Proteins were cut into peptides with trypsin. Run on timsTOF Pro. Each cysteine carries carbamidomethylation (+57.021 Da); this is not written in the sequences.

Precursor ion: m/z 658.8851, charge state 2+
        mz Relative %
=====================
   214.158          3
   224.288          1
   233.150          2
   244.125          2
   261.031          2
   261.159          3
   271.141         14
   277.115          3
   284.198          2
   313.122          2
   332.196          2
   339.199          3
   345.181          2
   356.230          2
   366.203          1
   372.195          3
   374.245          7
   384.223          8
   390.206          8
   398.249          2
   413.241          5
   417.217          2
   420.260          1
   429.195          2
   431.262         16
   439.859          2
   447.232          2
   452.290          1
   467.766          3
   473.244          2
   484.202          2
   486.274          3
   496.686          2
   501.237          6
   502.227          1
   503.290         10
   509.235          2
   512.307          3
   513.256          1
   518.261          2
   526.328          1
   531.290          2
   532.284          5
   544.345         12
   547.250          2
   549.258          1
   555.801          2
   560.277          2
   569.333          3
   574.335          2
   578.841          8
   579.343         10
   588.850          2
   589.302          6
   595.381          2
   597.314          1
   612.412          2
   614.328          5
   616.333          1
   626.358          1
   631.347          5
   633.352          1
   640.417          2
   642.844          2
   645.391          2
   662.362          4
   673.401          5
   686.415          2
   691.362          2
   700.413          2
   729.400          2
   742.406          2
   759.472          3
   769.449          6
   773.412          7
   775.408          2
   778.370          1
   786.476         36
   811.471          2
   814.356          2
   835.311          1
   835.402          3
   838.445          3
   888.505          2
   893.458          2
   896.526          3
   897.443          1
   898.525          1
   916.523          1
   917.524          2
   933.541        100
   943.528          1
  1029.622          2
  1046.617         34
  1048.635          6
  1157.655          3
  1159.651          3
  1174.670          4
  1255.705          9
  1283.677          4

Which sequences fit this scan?
AAQIFEILGLNK (0.99)

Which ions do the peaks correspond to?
{"244.13": "y2-NH3", "261.16": "y2", "271.14": "b3", "284.20": "int. ILG", "356.23": "y3-H2O", "374.25": "y3", "384.22": "b4", "413.24": "int. EILG", "431.26": "y4", "503.29": "int. IFEI", "518.26": "int. QIFE", "531.29": "b5", "544.35": "y5", "578.84": "y10-H2O 2+", "579.34": "y10-NH3 2+", "769.45": "y7-NH3", "773.41": "b7", "786.48": "y7", "916.52": "y8-NH3", "933.54": "y8", "943.53": "b9", "1046.62": "y9", "1157.66": "y10-NH3", "1174.67": "y10"}

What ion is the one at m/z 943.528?
For m/z 943.528, the assignment is b9: the first 9 residues (AAQIFEILG), charge 1+.